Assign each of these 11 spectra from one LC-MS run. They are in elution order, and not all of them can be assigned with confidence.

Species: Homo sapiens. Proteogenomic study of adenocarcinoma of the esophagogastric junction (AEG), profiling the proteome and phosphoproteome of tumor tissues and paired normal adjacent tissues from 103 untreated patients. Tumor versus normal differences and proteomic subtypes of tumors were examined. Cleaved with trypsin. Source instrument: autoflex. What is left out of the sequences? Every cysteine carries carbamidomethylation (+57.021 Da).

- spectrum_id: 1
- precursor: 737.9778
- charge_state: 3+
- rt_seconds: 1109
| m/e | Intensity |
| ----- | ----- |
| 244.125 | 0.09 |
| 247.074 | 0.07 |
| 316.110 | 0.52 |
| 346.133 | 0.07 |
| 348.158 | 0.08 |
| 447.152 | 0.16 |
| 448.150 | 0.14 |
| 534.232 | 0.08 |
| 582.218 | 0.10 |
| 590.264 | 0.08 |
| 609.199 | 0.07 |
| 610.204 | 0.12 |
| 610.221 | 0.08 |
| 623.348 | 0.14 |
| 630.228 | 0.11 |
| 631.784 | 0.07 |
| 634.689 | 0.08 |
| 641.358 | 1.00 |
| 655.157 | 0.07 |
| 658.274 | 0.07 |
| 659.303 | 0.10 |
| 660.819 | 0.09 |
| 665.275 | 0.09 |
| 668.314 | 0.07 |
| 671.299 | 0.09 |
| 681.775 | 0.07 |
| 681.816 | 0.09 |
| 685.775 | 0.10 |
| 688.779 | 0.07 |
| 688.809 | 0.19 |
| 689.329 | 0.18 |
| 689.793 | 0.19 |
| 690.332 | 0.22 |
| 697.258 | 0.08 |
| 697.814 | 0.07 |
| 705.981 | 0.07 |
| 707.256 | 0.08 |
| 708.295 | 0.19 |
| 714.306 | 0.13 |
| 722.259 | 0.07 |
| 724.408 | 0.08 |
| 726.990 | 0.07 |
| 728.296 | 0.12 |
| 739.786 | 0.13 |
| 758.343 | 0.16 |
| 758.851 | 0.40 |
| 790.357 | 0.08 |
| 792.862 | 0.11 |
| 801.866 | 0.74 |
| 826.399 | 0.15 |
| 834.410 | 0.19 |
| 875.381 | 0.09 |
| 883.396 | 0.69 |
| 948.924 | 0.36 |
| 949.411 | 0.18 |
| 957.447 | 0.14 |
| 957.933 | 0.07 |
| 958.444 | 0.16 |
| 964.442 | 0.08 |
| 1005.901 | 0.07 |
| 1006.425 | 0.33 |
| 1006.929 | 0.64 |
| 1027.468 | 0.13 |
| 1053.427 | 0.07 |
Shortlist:
* AEDMYSAQSHQAAT[Phospho]PPKDGK | very likely
Modified residues: phosphorylation on T14
Calculated monoisotopic mass: 2210.9304 Da
Precursor error: -8.5 ppm
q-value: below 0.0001
Protein: G-protein coupled receptor family C group 5 member C (GPRC5C, Q9NQ84)
Position in protein: 410-429
Neutral mass: 2210.912 Da
Fragment annotation: 247.074 [internal DM], 316.110 [b3], 447.152 [b4], 582.218 [a5], 610.221 [b5], 623.348 [y6-H2O], 641.358 [y6], 697.258 [b6], 714.306 [y13-NH3++], 724.408 [y7-H3PO4], 758.343 [y14++], 792.862 [y15-H2O++], 801.866 [y15++], 834.410 [y16-H3PO4++], 875.381 [y8-H2O], 883.396 [y16++], 948.924 [y17++], 957.447 [y18-H3PO4++], 964.442 [y9], 1006.425 [y18++], 1006.929 [y18++ iso1]

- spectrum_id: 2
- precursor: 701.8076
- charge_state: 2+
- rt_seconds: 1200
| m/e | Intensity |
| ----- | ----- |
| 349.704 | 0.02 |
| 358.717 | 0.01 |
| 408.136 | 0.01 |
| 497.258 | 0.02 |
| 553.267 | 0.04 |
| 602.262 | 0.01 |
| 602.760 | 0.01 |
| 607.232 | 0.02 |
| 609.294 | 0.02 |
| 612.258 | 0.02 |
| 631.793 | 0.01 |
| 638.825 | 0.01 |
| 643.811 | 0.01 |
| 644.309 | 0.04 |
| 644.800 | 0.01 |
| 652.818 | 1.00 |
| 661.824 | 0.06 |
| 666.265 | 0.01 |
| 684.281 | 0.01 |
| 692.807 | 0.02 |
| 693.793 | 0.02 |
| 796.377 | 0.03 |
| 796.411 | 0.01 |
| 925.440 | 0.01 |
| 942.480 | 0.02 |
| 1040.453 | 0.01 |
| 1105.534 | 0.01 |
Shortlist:
* AQYEDIANRS[Phospho]R | very likely
Modified residues: phosphorylation on S10
Calculated monoisotopic mass: 1401.6038 Da
Precursor error: -2.3 ppm
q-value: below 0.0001
Neutral mass: 1401.601 Da
Fragment annotation: 349.704 [y6-H3PO4++], 408.136 [internal YED], 553.267 [y9-H3PO4++], 602.262 [y9++], 602.760 [y9++ iso1], 607.232 [b5], 612.258 [y4], 652.818 [p-H3PO4++], 666.265 [y5-NH3], 692.807 [p-H2O++], 796.377 [y6], 942.480 [y8-H3PO4], 1040.453 [y8], 1105.534 [y9-H3PO4]

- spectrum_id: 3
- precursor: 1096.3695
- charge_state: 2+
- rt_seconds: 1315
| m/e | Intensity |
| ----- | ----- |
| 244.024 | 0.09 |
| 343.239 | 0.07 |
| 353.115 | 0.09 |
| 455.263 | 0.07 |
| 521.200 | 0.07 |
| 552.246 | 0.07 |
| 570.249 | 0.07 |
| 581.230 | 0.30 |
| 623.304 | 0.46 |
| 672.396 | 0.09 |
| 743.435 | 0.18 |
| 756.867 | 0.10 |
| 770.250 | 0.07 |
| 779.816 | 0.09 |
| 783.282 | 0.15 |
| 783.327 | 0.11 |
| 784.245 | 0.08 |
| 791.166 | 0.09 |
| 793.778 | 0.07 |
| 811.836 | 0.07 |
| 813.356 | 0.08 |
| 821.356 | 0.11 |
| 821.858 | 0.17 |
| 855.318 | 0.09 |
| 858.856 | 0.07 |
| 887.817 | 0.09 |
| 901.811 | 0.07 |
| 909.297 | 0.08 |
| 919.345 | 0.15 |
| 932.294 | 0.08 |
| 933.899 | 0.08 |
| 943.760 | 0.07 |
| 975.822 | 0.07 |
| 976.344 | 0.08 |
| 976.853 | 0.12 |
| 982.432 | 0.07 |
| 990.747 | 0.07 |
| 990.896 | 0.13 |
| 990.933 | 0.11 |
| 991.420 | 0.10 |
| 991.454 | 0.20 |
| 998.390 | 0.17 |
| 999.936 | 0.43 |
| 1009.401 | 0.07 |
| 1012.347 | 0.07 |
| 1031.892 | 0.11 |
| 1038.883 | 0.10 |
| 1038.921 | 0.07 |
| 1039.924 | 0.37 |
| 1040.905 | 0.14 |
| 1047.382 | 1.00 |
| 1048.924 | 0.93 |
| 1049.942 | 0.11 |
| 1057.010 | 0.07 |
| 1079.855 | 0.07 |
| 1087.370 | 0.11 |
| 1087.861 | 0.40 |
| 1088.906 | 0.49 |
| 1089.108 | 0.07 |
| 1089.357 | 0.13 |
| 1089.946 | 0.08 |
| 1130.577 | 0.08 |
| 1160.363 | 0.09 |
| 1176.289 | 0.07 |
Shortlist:
* KGS[Phospho]LDSDNDDS[Phospho]DCPYSEK | very likely
Modified residues: phosphorylation on S3 and phosphorylation on S11
Calculated monoisotopic mass: 2190.7338 Da
Precursor error: -4.3 ppm
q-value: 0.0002
Protein: Electrogenic sodium bicarbonate cotransporter 1 (SLC4A4, Q9Y6R1)
Position in protein: 1024-1041
Neutral mass: 2190.724 Da
Fragment annotation: 353.115 [b3], 581.230 [b5], 623.304 [y5], 783.282 [b7], 783.327 [y6], 1012.347 [b9], 1047.382 [p-H3PO4++], 1087.370 [p-H2O++], 1087.861 [p-NH3++]

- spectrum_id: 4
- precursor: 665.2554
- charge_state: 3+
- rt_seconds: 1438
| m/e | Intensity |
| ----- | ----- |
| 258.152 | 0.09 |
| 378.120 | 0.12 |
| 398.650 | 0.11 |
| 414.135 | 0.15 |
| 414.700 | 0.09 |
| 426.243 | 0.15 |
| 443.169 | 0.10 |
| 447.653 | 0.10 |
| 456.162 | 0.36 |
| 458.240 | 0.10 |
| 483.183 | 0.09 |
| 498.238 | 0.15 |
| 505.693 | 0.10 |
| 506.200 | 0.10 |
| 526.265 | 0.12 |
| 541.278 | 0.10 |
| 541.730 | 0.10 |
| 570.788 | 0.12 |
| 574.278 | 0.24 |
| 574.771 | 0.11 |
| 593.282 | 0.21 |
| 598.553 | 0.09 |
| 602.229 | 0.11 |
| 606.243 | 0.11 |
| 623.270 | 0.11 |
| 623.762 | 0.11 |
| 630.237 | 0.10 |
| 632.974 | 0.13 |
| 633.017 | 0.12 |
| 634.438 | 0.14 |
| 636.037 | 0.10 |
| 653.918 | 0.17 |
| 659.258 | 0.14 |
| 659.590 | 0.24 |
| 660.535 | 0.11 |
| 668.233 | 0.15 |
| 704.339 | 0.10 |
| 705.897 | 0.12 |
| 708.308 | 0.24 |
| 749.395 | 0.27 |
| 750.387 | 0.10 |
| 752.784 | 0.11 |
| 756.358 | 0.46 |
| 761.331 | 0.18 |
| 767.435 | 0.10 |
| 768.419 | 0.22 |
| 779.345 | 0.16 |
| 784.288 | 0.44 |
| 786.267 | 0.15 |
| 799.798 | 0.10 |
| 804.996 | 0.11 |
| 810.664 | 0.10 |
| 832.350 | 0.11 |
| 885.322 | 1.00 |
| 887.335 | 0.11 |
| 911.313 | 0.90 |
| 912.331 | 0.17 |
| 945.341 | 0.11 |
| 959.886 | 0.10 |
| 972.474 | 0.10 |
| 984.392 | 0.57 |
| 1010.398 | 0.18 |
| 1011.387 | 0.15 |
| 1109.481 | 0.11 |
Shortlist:
* KGSS[Phospho]NNQDVVTCDMACK | toss-up
* KGS[Phospho]SNNQDVVTCDMACK | toss-up
The fragments leave the site open.
Protein: Transmembrane protein 214 (TMEM214, Q6NUQ4)
Position in protein: 453-469
Neutral mass: 1992.744 Da
Fragment annotation, taking the likeliest candidate: 398.650 [b7++], 443.169 [y7++], 447.653 [b8-NH3++], 456.162 [b8++], 505.693 [b9++], 606.243 [y5-H2O], 659.258 [p-H2O+++], 659.590 [p-NH3+++], 668.233 [b6], 784.288 [y6], 799.798 [b14-H2O++], 885.322 [y7], 911.313 [b8], 984.392 [y8], 1010.398 [b9], 1109.481 [b10]

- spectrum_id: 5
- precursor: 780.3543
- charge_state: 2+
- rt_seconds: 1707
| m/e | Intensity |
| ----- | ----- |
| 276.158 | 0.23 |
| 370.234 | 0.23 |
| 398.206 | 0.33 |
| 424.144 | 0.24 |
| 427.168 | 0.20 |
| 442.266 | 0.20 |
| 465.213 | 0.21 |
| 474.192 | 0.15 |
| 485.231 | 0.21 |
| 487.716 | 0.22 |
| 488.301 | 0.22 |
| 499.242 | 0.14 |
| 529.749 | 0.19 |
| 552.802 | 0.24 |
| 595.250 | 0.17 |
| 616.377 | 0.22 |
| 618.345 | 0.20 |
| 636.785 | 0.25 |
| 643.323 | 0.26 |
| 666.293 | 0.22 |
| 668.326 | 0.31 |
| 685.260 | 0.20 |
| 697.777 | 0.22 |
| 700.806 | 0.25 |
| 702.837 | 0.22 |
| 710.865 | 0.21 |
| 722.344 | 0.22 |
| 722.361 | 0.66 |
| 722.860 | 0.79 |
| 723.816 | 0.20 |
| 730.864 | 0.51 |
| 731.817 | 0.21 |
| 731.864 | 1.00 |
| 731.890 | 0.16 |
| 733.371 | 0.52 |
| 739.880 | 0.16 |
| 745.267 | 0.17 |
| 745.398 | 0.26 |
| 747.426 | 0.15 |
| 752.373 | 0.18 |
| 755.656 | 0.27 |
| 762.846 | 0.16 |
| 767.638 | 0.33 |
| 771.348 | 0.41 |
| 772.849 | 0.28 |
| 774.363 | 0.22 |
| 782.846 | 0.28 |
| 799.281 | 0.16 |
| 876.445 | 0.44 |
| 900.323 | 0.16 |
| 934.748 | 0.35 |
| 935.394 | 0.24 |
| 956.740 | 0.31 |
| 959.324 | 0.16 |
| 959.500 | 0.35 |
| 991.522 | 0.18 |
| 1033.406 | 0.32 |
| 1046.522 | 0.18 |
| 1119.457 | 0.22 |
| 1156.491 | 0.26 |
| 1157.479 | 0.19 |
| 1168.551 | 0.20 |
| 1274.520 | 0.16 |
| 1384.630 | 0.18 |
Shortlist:
* ASEKS[Phospho]TMEQLVEK | likely
* AS[Phospho]EKSTMEQLVEK | long shot
* ASEKST[Phospho]MEQLVEK | long shot
The fragments leave the site open.
Protein: Myotubularin-related protein 13 (SBF2, Q86WG5)
Position in protein: 1100-1112
Neutral mass: 1558.694 Da
Fragment annotation, taking the likeliest candidate: 276.158 [y2], 398.206 [b4-H2O], 485.231 [b5-H3PO4], 487.716 [b9-H3PO4++], 488.301 [y4], 616.377 [y5], 745.398 [y6], 771.348 [p-H2O++], 876.445 [y7], 959.500 [y8-H2O], 1046.522 [y9-H3PO4], 1384.630 [y11-NH3]

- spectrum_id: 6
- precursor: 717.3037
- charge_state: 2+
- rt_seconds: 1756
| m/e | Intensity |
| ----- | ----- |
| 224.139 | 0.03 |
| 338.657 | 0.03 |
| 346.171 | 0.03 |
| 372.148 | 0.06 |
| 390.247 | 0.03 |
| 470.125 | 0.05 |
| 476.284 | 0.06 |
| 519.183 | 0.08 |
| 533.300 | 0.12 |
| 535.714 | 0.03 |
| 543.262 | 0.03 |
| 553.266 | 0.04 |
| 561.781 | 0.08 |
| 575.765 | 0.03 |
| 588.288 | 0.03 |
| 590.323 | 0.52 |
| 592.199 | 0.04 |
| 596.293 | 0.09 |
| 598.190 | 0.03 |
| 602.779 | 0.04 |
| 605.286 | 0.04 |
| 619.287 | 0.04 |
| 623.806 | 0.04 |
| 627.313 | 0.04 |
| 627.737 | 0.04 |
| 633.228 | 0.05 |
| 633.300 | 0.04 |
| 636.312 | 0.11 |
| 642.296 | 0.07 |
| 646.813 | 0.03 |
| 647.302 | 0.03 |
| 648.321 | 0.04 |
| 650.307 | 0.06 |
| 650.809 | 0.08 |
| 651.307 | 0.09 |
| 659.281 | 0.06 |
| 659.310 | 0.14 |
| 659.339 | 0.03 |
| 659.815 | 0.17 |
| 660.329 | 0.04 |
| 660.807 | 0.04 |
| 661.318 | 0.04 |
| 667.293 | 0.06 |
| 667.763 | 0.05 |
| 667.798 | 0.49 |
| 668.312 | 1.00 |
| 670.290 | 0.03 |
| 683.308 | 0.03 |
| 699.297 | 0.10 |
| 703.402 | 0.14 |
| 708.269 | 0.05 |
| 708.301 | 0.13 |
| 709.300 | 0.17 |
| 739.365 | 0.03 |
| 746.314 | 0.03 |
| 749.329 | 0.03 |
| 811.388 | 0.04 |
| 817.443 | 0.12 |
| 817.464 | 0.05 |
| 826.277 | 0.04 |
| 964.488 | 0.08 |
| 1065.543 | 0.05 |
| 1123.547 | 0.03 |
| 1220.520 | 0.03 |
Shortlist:
* SGS[Phospho]GTM[Oxidation]NLGGSLTR | likely
* S[Phospho]GSGTM[Oxidation]NLGGSLTR | long shot
The fragments leave the site open.
Protein: F-actin-capping protein subunit beta (CAPZB, P47756)
Position in protein: 182-195
Neutral mass: 1432.593 Da
Fragment annotation, taking the likeliest candidate: 372.148 [b5-H3PO4], 470.125 [b5], 476.284 [y4], 519.183 [b6-H3PO4], 533.300 [y5], 553.266 [y11-NH3++], 561.781 [y11++], 590.323 [y6], 596.293 [y12-H3PO4++], 633.228 [b7-H3PO4], 668.312 [p-H3PO4++], 703.402 [y7], 708.301 [p-H2O++], 746.314 [b8-H3PO4], 817.443 [y8], 826.277 [b8-H2O], 964.488 [y9], 1065.543 [y10]

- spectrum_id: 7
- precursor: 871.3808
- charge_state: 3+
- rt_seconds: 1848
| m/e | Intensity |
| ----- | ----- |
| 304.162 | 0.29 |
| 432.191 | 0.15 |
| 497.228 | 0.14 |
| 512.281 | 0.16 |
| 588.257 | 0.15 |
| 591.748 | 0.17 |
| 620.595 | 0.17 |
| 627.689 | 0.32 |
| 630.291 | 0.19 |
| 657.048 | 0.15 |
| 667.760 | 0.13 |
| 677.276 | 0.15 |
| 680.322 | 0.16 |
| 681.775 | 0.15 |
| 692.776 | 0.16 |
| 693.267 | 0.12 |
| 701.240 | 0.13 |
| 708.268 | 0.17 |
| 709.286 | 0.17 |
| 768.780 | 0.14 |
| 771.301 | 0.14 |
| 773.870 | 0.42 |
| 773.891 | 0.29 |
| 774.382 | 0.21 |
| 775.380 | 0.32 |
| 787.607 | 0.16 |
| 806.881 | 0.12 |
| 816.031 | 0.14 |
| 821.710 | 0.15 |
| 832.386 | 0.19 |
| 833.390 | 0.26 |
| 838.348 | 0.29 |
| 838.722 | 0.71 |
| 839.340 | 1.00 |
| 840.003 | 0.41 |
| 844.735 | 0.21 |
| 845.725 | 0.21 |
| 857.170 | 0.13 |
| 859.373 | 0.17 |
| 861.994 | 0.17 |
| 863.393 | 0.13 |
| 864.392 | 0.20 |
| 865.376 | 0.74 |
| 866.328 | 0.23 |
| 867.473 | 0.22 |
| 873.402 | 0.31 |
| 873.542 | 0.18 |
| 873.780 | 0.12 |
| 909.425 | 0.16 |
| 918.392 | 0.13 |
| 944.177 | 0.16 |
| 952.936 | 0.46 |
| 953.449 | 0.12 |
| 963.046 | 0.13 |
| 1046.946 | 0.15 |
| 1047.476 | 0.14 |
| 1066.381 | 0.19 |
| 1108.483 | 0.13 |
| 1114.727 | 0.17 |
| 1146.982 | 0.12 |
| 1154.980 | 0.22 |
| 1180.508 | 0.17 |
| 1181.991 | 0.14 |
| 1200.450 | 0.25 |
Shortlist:
* RPS[Phospho]TADGEGDERPFTQAGLGADER | toss-up
* RPST[Phospho]ADGEGDERPFTQAGLGADER | long shot
The fragments leave the site open.
Neutral mass: 2611.121 Da
Fragment annotation, taking the likeliest candidate: 304.162 [y2], 667.760 [b12-NH3++], 708.268 [b6], 773.891 [y14++], 838.722 [p-H3PO4+++], 865.376 [p-H2O+++], 952.936 [y18++], 1066.381 [b10], 1154.980 [b22++]

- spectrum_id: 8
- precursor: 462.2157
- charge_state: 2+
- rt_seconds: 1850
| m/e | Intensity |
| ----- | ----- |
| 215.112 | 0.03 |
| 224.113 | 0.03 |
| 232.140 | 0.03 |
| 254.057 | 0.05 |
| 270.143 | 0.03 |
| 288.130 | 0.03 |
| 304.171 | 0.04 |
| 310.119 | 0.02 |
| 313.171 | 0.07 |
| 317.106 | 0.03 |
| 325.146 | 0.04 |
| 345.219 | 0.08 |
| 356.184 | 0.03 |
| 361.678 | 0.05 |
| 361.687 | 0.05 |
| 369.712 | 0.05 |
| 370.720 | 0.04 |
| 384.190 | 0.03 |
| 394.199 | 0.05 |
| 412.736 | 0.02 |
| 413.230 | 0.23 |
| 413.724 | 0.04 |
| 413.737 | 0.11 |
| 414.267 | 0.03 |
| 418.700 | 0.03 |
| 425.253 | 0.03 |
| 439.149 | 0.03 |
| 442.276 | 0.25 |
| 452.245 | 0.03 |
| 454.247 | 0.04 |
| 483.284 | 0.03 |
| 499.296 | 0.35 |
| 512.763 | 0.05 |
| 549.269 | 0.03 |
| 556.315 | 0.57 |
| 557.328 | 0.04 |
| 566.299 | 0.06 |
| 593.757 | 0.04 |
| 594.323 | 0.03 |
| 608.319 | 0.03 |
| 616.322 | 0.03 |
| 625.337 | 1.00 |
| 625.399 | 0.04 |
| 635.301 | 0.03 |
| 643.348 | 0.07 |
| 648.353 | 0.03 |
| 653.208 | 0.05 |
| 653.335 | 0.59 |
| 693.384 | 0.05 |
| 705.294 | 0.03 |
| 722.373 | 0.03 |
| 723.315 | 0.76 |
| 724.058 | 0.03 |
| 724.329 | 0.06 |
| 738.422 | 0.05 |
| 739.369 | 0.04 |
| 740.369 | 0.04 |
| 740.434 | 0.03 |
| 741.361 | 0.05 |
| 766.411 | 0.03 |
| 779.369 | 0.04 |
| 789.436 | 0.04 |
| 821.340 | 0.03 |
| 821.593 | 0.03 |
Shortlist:
* SLS[Phospho]GGPLGR | near certain
Modified residues: phosphorylation on S3
Calculated monoisotopic mass: 922.4273 Da
Precursor error: -11.4 ppm
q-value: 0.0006
Protein: Transmembrane protein 151A (TMEM151A, Q8N4L1)
Position in protein: 421-429
Neutral mass: 922.417 Da
Fragment annotation: 215.112 [y2-NH3], 232.140 [y2], 270.143 [b3-H3PO4], 313.171 [y7-H3PO4++], 345.219 [y3], 369.712 [y8-H3PO4++], 384.190 [b5-H3PO4], 413.230 [p-H3PO4++], 418.700 [y8++], 425.253 [y4-NH3], 442.276 [y4], 499.296 [y5], 556.315 [y6], 594.323 [b7-H3PO4], 625.337 [y7-H3PO4], 705.294 [y7-H2O], 723.315 [y7], 738.422 [y8-H3PO4]

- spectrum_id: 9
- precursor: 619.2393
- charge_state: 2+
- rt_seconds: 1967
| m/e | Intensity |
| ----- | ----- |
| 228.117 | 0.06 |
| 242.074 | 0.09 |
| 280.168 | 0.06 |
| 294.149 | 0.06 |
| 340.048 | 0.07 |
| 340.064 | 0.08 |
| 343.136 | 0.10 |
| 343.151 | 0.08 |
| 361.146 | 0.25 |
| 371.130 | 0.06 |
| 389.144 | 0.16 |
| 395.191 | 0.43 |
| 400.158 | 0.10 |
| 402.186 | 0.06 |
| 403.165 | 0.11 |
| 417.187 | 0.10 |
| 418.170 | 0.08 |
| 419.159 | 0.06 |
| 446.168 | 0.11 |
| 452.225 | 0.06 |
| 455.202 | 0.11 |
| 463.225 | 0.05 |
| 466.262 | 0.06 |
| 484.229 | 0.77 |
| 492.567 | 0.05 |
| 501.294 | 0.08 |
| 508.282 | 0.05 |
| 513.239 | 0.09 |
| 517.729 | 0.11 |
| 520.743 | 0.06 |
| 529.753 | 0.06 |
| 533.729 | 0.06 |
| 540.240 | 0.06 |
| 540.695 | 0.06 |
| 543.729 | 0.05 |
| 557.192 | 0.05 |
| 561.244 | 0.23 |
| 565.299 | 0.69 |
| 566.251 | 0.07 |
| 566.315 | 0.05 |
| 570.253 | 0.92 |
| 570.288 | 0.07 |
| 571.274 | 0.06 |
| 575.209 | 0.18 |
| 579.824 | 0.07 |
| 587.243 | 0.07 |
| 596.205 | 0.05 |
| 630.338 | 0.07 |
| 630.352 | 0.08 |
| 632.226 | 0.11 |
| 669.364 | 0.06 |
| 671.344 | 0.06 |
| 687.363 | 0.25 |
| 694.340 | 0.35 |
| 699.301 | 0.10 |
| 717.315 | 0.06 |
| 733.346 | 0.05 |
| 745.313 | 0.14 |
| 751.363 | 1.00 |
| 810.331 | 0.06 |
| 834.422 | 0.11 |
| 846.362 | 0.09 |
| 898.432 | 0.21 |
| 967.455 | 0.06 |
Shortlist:
* DGS[Phospho]FGEGLTM[Oxidation]K | near certain
Modified residues: phosphorylation on S3 and oxidation on M10
Calculated monoisotopic mass: 1236.4734 Da
Precursor error: -7.5 ppm
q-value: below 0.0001
Protein: Tetratricopeptide repeat protein 7A (TTC7A, Q9ULT0)
Position in protein: 645-655
Neutral mass: 1236.464 Da
Fragment annotation: 242.074 [b3-H3PO4], 294.149 [y2], 340.048 [b3], 389.144 [b4-H3PO4], 395.191 [y3], 446.168 [b5-H3PO4], 484.229 [y9-H3PO4++], 508.282 [y4], 565.299 [y5], 570.253 [p-H3PO4++], 575.209 [b6-H3PO4], 587.243 [p-CH4SO++], 632.226 [b7-H3PO4], 687.363 [y7-CH4SO], 694.340 [y6], 733.346 [y7-H2O], 745.313 [b8-H3PO4], 751.363 [y7], 846.362 [b9-H3PO4], 898.432 [y8], 967.455 [y9-H3PO4]

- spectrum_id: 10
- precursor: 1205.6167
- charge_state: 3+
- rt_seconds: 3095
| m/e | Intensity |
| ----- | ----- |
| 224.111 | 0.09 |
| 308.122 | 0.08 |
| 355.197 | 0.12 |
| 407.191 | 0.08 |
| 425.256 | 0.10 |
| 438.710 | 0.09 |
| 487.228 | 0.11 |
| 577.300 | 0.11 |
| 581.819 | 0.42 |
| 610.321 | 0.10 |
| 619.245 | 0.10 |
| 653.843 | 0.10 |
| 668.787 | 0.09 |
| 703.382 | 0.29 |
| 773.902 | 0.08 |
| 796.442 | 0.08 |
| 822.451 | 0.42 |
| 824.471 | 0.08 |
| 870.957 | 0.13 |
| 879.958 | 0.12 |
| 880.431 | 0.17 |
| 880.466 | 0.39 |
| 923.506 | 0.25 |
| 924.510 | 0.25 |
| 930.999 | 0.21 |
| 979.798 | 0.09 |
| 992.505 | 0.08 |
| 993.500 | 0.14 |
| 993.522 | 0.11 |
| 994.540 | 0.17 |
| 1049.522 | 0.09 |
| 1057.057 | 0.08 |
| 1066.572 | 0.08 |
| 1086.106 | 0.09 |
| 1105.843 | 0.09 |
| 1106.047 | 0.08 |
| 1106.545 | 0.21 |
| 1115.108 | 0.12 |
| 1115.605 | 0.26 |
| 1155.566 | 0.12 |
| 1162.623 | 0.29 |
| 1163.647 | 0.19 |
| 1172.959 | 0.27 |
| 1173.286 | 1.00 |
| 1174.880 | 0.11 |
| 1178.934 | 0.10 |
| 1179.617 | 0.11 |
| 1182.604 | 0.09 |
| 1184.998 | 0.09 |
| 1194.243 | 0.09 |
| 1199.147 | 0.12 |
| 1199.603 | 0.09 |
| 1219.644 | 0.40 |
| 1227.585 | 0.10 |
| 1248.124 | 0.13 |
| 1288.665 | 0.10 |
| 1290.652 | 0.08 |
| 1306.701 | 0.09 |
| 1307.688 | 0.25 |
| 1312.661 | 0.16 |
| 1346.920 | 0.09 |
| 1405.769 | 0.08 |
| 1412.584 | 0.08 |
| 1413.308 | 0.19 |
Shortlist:
* AHSSPASLQLGAVS[Phospho]PGTLTPTGVVSGPAATPTAQHLR | very likely
Modified residues: phosphorylation on S14
Calculated monoisotopic mass: 3613.8254 Da
Precursor error: +0.8 ppm
Protein: Transcriptional coactivator YAP1 (YAP1, P46937)
Position in protein: 125-161
Neutral mass: 3613.828 Da
Fragment annotation: 355.197 [internal PTGV], 425.256 [y3], 581.819 [y11++], 610.321 [b13++], 653.843 [y13++], 703.382 [y14++], 822.451 [y7], 880.466 [y18++], 923.506 [y8], 924.510 [y8 iso1], 930.999 [y19++], 992.505 [b10], 994.540 [y9], 1049.522 [b11], 1066.572 [y22++], 1115.108 [y23++], 1115.605 [y23++ iso1], 1162.623 [y11], 1172.959 [p-H3PO4+++], 1173.286 [p-H3PO4+++ iso1], 1199.147 [y25-H3PO4++], 1199.603 [p-H2O+++], 1219.644 [b13], 1248.124 [y25++], 1288.665 [b14-H3PO4], 1306.701 [y13], 1405.769 [y14]

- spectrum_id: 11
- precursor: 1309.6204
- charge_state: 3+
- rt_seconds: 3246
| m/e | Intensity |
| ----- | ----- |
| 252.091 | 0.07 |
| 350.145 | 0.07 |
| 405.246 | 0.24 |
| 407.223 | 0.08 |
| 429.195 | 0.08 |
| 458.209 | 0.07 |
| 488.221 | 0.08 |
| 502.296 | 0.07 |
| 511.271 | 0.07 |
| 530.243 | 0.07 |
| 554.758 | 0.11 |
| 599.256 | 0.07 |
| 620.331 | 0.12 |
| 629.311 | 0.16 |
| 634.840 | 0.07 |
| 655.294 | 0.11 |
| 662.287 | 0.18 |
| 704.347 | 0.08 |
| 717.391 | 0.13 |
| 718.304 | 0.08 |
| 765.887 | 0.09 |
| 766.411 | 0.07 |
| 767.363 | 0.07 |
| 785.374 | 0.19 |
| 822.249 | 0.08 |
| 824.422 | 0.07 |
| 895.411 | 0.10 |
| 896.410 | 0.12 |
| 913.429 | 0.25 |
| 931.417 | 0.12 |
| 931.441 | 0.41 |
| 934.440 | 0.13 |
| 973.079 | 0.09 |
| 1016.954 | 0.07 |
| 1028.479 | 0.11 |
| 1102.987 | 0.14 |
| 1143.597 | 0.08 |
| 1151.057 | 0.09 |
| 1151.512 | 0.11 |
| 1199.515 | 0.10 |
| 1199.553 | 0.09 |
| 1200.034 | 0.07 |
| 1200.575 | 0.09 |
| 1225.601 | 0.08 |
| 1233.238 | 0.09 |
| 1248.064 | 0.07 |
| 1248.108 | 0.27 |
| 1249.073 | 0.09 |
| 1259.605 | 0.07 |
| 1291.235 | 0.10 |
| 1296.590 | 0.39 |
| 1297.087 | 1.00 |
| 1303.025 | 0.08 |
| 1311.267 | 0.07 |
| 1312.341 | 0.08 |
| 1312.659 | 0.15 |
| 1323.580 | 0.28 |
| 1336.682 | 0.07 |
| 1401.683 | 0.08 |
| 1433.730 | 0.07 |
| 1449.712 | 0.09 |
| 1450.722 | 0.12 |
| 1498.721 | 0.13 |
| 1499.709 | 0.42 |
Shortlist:
* ALDEVTSSQPPPLPPPPPPAQETQEPSPILDS[Phospho]EETR | toss-up
* ALDEVTSSQPPPLPPPPPPAQETQEPSPILDSEET[Phospho]R | long shot
* ALDEVTSSQPPPLPPPPPPAQETQEPS[Phospho]PILDSEETR | long shot
The fragments leave the site open.
Protein: Drebrin (DBN1, Q16643)
Position in protein: 355-390
Neutral mass: 3925.839 Da
Fragment annotation, taking the likeliest candidate: 405.246 [internal PPPL], 429.195 [b4], 502.296 [internal PPPLP], 629.311 [b6], 662.287 [y11++], 718.304 [y6-H3PO4], 785.374 [b8-H2O], 913.429 [b9-H2O], 931.441 [b9], 1028.479 [b10], 1199.553 [y21++], 1225.601 [y11-H3PO4], 1248.064 [y22++], 1296.590 [y23++], 1297.087 [y23++ iso1], 1323.580 [y11], 1401.683 [y25++], 1449.712 [y27-H3PO4++], 1498.721 [y27++]